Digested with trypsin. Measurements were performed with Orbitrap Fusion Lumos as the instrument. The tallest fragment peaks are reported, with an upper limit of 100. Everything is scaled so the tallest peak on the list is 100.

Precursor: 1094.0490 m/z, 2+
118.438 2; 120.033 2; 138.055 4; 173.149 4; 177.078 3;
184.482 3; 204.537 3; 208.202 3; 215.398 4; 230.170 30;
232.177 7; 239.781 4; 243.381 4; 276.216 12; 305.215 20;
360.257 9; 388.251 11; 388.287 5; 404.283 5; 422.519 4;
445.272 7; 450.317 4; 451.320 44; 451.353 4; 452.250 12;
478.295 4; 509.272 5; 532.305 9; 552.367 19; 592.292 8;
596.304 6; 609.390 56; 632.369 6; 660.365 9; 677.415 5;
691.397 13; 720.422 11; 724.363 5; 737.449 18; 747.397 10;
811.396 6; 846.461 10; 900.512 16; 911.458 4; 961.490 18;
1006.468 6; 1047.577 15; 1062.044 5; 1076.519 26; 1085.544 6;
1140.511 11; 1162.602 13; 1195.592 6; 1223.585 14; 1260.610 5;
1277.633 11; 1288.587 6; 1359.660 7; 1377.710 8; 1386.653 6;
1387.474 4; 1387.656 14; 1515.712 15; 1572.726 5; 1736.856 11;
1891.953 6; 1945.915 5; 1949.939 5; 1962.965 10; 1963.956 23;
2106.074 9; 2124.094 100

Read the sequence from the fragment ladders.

Precursor (2+) at m/z 1094.0490: neutral mass 2186.083 Da.

In the y series, reading runs from the C-terminus and begins at water plus a proton (19.018):
y1 451.320: +432.302 = K(+304.21)
y2 552.367: +101.047 = T
y3 609.390: +57.023 = G
y4 737.449: +128.059 = Q
y5 900.512: +163.063 = Y
y6 1047.577: +147.065 = F
y7 1162.602: +115.025 = D
y8 1277.633: +115.031 = D
From the last y ion to the whole peptide (MH+): 909.46 = a gap that this step does not resolve

b series, reading in from the N-terminus, initial value a proton (1.007):
b1 452.250: +451.243 = M(+15.99) with the terminal +304.21
b2 509.272: +57.022 = G
b3 596.304: +87.032 = S
b4 724.363: +128.059 = Q
b5 811.396: +87.033 = S
b? 1140.511: +329.115 = a gap that this step does not resolve

b 811.396 plus y 1277.633 differs from the neutral mass plus two protons by 99.07 = V

The matched peptide is [TMTpro]-M[Oxidation]GSQSVDDFYQGTK[TMTpro], calculated mass 2186.081 Da.

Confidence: secure, 99%
Ion assignments: tag ion = 305.215; b2-CH4SO = 445.272; y1 = 451.320; b1 = 452.250; b2 = 509.272; b3-CH4SO = 532.305; y2 = 552.367; b3 = 596.304; y3 = 609.390; b4-CH4SO = 660.365; y4-NH3 = 720.422; b4 = 724.363; y4 = 737.449; b5-CH4SO = 747.397; b5 = 811.396; b6-CH4SO = 846.461; y5 = 900.512; b7-CH4SO = 961.490; y6 = 1047.577; parent-CH4SO++ = 1062.044; b8-CH4SO = 1076.519; parent-NH3++ = 1085.544; b8 = 1140.511; y7 = 1162.602; b9-CH4SO = 1223.585; y8-NH3 = 1260.610; y8 = 1277.633; b10-CH4SO = 1386.653